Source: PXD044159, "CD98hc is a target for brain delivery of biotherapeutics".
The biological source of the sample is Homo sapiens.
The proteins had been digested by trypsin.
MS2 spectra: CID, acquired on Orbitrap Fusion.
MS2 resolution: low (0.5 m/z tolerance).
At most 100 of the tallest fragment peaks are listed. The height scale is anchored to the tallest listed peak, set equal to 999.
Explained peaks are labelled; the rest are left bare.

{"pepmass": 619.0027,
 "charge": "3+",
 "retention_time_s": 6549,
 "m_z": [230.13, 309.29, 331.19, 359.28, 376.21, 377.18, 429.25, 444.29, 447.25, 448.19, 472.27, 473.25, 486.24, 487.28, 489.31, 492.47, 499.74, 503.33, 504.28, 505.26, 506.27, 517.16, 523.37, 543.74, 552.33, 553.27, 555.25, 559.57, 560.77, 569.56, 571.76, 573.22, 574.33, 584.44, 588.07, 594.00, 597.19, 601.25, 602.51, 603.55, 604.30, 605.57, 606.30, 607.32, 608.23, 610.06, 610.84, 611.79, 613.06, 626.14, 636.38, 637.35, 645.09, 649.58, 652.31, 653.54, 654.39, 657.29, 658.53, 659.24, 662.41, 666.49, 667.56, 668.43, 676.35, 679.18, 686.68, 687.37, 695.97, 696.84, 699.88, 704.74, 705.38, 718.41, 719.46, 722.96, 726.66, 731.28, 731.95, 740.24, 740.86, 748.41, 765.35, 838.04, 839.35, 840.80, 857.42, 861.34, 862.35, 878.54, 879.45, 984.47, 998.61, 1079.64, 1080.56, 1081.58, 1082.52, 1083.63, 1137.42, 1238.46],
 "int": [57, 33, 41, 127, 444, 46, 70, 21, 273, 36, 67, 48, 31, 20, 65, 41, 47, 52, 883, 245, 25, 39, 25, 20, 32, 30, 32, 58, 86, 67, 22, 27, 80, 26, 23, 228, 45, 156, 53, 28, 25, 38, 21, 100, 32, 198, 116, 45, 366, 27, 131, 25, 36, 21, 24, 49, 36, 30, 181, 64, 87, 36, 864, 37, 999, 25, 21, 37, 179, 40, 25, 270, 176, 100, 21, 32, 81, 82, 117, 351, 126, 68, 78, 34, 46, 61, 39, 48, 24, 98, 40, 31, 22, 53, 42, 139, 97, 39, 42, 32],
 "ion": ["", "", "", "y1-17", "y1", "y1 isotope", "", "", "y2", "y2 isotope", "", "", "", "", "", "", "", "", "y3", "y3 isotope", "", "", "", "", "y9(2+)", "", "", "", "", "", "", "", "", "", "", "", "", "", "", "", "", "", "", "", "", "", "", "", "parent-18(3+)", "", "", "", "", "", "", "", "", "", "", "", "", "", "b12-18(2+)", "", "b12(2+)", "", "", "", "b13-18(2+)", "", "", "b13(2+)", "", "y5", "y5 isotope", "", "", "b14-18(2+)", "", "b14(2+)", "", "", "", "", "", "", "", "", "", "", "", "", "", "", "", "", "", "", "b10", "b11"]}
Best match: DREGFFTNGLTLGAK[TMT6plex] (prob. 0.99)
Modified residues: a TMT 6/10/11-plex tag on K15
Monoisotopic mass: 1853.9839 Da
Mass error: +1.3 ppm
Share of listed intensity explained: 54%
Backbone bonds with an ion: 6 of 14
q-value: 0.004
Measured neutral mass: 1853.986 Da